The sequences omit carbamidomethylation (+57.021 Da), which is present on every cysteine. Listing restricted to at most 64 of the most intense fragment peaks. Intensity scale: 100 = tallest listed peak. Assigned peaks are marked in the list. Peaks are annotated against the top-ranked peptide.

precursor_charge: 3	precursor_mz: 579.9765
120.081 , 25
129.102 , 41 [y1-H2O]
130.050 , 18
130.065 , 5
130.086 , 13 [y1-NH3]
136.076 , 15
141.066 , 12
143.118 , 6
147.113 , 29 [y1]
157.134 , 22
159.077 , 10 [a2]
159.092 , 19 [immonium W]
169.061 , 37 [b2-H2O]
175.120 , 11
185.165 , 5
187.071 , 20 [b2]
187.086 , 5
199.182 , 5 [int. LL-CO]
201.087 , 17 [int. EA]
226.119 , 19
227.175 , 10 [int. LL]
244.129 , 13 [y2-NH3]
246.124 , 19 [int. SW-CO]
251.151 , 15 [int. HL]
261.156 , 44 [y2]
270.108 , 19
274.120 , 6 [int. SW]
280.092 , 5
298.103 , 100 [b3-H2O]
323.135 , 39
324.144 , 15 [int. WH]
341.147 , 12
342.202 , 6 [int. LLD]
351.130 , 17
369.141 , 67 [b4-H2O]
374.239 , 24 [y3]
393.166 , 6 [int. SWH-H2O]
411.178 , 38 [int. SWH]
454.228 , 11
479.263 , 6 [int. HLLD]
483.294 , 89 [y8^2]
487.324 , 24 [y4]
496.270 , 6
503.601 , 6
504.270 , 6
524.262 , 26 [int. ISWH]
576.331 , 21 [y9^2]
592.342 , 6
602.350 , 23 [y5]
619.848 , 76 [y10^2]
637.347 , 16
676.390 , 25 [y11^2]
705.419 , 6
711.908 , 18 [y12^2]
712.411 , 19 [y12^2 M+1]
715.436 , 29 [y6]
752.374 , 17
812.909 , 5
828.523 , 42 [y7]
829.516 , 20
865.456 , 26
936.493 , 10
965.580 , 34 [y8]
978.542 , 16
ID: EGEAISWHLLDILNK
Conf.: high, 99%
Modifications: none | Calculated mass: 1736.9097 Da | Share of listed intensity explained: 72% | Bonds covered: 13 of 14 | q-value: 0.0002 | Source protein: DNA topoisomerase 1 (topA, A0ABX6ELX5) | Measured neutral mass: 1736.908 Da | Order not fixed by the main ion series: E1-G2

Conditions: Sample from Methylocystis hydrogenophila. Digestion protease: trypsin. Recorded on Q Exactive.